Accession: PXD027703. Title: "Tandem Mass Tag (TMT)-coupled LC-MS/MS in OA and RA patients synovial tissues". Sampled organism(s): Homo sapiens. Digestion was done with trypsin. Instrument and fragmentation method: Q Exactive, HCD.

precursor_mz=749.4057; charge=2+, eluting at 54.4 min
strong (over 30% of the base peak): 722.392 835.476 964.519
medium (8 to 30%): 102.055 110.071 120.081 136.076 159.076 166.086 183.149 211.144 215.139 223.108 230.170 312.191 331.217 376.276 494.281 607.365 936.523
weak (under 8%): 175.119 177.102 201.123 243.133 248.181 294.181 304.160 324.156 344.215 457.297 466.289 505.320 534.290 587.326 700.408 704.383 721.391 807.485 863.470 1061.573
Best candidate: [TMT6plex]-TYLDIEPITGF
Reliability: 0.99
PTMs: a TMT 6/10/11-plex tag on the N-terminus | Monoisotopic mass: 1496.7966 Da | Share of listed intensity explained: 88% | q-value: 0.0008 | From protein: Platelet glycoprotein 4 (CD36, P16671) | Protein positions: 369-379 | Taxon: Homo sapiens | Neutral mass: 1496.797 Da | Specificity: one end was not made by the enzyme
Annotation: b4 at 722.392, b6 at 964.519, b5 at 835.476, int. PI-CO at 183.149, immonium F at 120.081, y1 at 166.086, intact tag at 230.170, b2 at 494.281, int. TG at 159.076, y2 at 223.108, int. PI at 211.144, b3 at 607.365, a6 at 936.523, immonium E at 102.055, int. PIT at 312.191, b1 at 331.217, immonium Y at 136.076, int. IT at 215.139, y3 at 324.156, b7 at 1061.573, int. PIT-H2O at 294.181, a5 at 807.485, b4-H2O at 704.383, int. IE at 243.133, a2 at 466.289, y5 at 534.290